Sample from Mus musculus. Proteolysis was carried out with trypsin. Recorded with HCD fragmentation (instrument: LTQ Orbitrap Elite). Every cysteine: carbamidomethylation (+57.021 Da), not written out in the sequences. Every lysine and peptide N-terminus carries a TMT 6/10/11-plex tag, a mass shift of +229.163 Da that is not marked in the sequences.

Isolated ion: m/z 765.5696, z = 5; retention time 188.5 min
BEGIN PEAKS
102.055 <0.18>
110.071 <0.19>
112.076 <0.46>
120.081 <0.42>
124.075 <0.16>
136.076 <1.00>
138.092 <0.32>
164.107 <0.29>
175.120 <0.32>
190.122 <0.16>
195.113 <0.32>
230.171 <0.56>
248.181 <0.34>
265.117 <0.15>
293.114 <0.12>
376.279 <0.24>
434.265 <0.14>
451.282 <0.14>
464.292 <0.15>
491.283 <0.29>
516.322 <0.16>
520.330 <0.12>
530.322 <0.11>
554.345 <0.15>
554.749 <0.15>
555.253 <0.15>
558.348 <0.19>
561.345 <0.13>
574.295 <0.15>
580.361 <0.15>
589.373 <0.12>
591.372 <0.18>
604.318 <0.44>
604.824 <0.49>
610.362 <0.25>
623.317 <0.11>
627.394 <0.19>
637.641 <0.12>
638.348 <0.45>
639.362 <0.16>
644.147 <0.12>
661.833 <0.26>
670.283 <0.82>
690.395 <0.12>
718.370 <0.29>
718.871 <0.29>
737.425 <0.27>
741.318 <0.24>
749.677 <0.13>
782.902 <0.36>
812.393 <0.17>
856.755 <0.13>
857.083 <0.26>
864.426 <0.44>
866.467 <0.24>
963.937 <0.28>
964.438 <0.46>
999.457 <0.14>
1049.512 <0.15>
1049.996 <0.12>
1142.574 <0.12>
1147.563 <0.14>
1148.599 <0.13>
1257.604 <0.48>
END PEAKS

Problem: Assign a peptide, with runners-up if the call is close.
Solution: GFGFVEFEDPRDADDAVYELDGKELCSER [0.99]

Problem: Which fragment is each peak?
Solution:
E immonium	102.055
F immonium	120.081
Y immonium	136.076
y1	175.120
cleaved tag	230.171
b2	434.265
b3	491.283
internal-PRDAD	555.253
y8++	604.318
y8++ iso1	604.824
b4	638.348
y9++	661.833
internal-PRDADD	670.283
y10++	718.370
y10++ iso1	718.871
b5	737.425
y11++	782.902
y12++	864.426
b6	866.467
b15++	963.937
b15++ iso1	964.438
b16++	999.457
b8	1142.574
b9	1257.604